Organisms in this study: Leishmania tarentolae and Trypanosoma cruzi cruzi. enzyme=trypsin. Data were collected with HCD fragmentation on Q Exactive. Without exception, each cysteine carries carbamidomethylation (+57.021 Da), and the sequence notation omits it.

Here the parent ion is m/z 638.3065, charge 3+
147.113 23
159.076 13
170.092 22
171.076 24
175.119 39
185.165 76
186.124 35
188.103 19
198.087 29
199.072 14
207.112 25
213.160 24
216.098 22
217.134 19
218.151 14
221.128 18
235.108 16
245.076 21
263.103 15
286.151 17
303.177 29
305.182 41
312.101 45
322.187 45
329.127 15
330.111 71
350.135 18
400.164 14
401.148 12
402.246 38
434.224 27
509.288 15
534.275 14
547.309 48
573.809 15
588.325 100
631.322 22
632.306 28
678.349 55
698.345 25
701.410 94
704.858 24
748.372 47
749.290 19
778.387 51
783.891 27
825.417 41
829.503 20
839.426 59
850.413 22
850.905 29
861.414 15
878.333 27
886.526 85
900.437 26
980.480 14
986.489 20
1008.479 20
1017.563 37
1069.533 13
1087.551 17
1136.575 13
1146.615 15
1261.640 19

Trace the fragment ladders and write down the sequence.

Precursor: m/z 638.3065; charge: 3+; neutral mass: 1911.898 Da.

Start at 19.018 (water plus a proton) and follow the y series from the C-terminus:
y1 175.119: +156.101 = R
y2 303.177: +128.058 = Q
y3 402.246: +99.069 = V
y4 588.325: +186.079 = W
y5 701.410: +113.085 = L/I
y6 829.503: +128.093 = K
y7 886.526: +57.023 = G
y8 1017.563: +131.037 = M
y9 1146.615: +129.052 = E
y10 1261.640: +115.025 = D
Delta mass, final y ion to intact peptide (MH+): 651.26 = unidentified residues

Partial sequence: [gap 651.26]DEMGKLWVQR. Mass does not tell L from I, so L stands for either.

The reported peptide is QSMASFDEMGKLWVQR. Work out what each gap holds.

The gap of 651.26 is QSMASF, calculated 651.269.
Its calculated mass is 1911.897 Da, and the precursor gives 1911.898.

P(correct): 99%
Fragment ions: y1 +R = 175.119, y2 +Q = 303.177, y3 +V = 402.246, y4 +W = 588.325, y5 +L = 701.410, y6 +K = 829.503, y7 +G = 886.526, y8 +M = 1017.563, y8 2+ = 509.288, y9 +E = 1146.615, y9 2+ = 573.809, y10 +D = 1261.640, y10 2+ = 631.322, y11 2+ +F = 704.858, y12 2+ +S = 748.372, y13 2+ +A = 783.891, b2 +QS = 216.098, y2-NH3 = 286.151, b2-H2O = 198.087, b2-NH3 = 199.072, b3-H2O = 329.127, b3-NH3 = 330.111, b4-H2O = 400.164, b4-NH3 = 401.148, b7-H2O = 749.290, b8-H2O = 878.333, a2 = 188.103, precursor-H2O 3+ = 632.306, AS internal = 159.076, GK internal = 186.124, SF-CO internal = 207.112, SF internal = 235.108, DE internal = 245.076, FD internal = 263.103, SFD internal = 350.135
Apparently also in the isolation window: IVERPEDFTFMLESAK (3+, m/z 637.99): y1 = 147.113, b2 = 213.160, y2 = 218.151, y3 = 305.182, y4 = 434.224, y5 = 547.309, y6 = 678.349, y7 = 825.417, b7 = 839.426, b8 = 986.489